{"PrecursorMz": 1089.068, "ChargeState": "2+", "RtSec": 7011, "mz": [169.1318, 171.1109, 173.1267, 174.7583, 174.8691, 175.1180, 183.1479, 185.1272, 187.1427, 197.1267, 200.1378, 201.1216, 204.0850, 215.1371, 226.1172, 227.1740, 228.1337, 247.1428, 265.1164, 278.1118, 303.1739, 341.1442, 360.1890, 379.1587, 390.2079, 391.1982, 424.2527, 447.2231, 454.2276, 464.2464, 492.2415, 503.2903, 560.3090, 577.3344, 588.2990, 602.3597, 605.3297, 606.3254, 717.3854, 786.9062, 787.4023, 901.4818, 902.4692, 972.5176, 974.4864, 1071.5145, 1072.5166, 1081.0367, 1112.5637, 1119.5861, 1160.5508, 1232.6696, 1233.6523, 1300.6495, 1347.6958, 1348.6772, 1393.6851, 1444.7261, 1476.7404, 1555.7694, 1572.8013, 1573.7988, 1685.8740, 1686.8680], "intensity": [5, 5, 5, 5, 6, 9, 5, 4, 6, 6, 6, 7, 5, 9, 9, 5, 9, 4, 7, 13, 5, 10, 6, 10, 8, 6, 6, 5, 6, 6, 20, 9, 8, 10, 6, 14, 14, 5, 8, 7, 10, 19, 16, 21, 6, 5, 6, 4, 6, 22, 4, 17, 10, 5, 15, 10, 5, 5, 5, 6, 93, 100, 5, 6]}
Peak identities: y1 +R = 175.1180, y3 +GA = 303.1739, y4 +S = 390.2079, y5 +L = 503.2903, y6 +V = 602.3597, y9 +GQN = 901.4818, y10 +A = 972.5176, y11 +F = 1119.5861, y12 +L = 1232.6696, y13 +N(deam) = 1347.6958, y15 +PQ = 1572.8013, y15^2+ = 786.9062, b2 +LT = 215.1371, b4 +YN = 492.2415, b5 +L = 605.3297, y15-NH3 = 1555.7694, b2-H2O = 197.1267, b3-H2O = 360.1890, b5-NH3 = 588.2990, a2 = 187.1427, a4 = 464.2464, a5 = 577.3344, int LS-CO = 173.1267, int NL-CO = 200.1378, int LS = 201.1216, int PQ = 226.1172, int NL = 228.1337, int TY = 265.1164, int YN = 278.1118, int PQN(deam) = 341.1442, int TYN = 379.1587, int YNL = 391.1982, int N(deam)LFA = 447.2231, int LPQN(deam) = 454.2276, y15^2+ isotope = 787.4023, y15 isotope = 1573.7988
Possible sequences: {"LTYNLPQN(deam)LFAGQNVLSGAR": "confident, 98%"}
Modified residues: deamidation on N8 | Chemical formula: C97H153N27O30 | Bonds covered: 13 of 19 | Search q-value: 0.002 | Residues whose order the peaks leave open: L1-T2, Y3-N4, P6-Q7, G12-N14, G18-A19

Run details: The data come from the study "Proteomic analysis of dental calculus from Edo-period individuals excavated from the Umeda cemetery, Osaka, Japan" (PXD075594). Palaeoproteomic analysis of dental calculus from premodern commoners buried in an urban cemetery, used to identify dietary proteins and assess the accessibility of food items. Calculus from each individual was extracted separately, and EDTA and pellet fractions were analysed by LC-MS/MS alongside bone collagen stable isotope analysis. Conditions of this sample: organism: Homo sapiens; material: dental calculus (archaeological). The digest was prepared with trypsin. Instrument and fragmentation method: Q Exactive Plus, HCD.